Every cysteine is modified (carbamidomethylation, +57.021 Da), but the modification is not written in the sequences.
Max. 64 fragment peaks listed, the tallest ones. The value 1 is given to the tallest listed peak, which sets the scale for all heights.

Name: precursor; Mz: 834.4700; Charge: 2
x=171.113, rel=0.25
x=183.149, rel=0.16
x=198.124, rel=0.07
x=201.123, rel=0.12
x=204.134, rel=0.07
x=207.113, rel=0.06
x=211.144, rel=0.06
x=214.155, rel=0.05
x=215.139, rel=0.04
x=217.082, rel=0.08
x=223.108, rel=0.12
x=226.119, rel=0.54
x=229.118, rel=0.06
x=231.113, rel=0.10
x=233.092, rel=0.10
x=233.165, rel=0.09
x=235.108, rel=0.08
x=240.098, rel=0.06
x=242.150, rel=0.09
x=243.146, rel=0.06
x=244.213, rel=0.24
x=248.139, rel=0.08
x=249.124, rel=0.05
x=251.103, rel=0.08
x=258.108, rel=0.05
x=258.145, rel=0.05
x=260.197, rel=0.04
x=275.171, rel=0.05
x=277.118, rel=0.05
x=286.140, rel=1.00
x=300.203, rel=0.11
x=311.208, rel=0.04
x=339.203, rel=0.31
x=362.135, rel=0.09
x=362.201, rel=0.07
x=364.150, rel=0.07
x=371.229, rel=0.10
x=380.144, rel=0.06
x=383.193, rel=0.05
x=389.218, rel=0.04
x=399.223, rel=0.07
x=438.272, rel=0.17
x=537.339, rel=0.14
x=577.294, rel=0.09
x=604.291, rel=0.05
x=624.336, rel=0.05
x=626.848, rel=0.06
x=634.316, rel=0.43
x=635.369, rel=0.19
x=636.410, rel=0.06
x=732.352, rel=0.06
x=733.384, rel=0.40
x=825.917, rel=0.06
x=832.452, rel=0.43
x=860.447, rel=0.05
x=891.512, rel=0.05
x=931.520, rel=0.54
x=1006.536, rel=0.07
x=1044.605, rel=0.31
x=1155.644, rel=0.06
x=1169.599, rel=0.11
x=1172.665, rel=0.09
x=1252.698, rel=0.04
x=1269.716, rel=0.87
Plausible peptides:
1. GIDLPQIVVVGSQSAGK, probability 99%
Mods: none
Chemical formula: C73H126N20O24
Precursor error: +0.0 ppm
Matched intensity: 74%
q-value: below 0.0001
Species: Entamoeba histolytica
Measured neutral mass: 1666.925 Da
Order taken from the database: G1-I2, S12-Q13, G16-K17
Labelled peaks: 171.113 b2; 183.149 int. LP-CO; 198.124 int. PQ-CO; 201.123 int. ID-CO; 204.134 y2; 211.144 int. LP; 214.155 int. QI-CO; 226.119 int. PQ; 229.118 int. ID; 242.150 int. QI; 258.145 a3; 275.171 y3; 286.140 b3; 339.203 int. LPQ; 362.201 y4; 371.229 a4; 399.223 b4; 438.272 int. PQIV; 537.339 int. PQIVV; 577.294 y6; 624.336 b6; 626.848 y13-NH3^2; 634.316 y7; 636.410 int. PQIVVV; 733.384 y8; 832.452 y9; 931.520 y10; 1044.605 y11; 1155.644 y12-NH3; 1172.665 y12; 1252.698 y13-NH3; 1269.716 y13

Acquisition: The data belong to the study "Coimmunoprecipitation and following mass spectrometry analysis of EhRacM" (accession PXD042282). The sample was obtained from Entamoeba histolytica HM-1:IMSS. Proteins were proteolysed with trypsin. For these measurements the instrument was Orbitrap Fusion Lumos.